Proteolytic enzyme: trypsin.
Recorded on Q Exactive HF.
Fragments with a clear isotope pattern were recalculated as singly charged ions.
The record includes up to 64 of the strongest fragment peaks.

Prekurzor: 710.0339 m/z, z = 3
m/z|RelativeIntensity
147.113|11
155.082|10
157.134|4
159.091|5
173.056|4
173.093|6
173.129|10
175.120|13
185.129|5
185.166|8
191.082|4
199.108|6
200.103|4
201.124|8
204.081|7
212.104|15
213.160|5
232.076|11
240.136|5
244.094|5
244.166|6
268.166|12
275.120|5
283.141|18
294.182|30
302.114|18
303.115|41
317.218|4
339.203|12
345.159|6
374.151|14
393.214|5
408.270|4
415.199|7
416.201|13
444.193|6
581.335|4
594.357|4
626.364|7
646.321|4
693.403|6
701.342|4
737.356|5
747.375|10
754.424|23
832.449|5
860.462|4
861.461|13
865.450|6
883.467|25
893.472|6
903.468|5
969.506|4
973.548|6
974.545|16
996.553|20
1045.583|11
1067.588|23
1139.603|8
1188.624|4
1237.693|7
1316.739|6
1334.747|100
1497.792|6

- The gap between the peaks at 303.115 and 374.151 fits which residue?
  That is a gap of 71.036, so it matches alanine (A) (residue mass 71.037).

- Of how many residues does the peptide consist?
  Peptide length = 22 residues.

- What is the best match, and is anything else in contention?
  AAC(+57.02)AISGYPGLALEGAGHTALK
Conf.: almost certain, 99%

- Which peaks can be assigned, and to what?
  - y1, 147.113
- internal PG, 155.082
- internal AI-28, 157.134
- internal TA, 173.093
- internal IS-28, 173.129
- internal AI, 185.129
- internal IS, 201.124
- internal AC(+57.02)-28, 204.081
- internal AC(+57.02), 232.076
- internal PGL, 268.166
- a3, 275.120
- b3, 303.115
- internal PGLA, 339.203
- internal C(+57.02)AI, 345.159
- b4, 374.151
- internal PGLALE, 581.335
- y6, 626.364
- y8, 754.424
- y9-18, 865.450
- y9, 883.467
- y10, 996.553
- y11, 1067.588
- y13, 1237.693
- y14-18, 1316.739
- y14, 1334.747

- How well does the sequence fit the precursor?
  Taking 710.0334 as the calculated m/z, the error equals +0.7 ppm.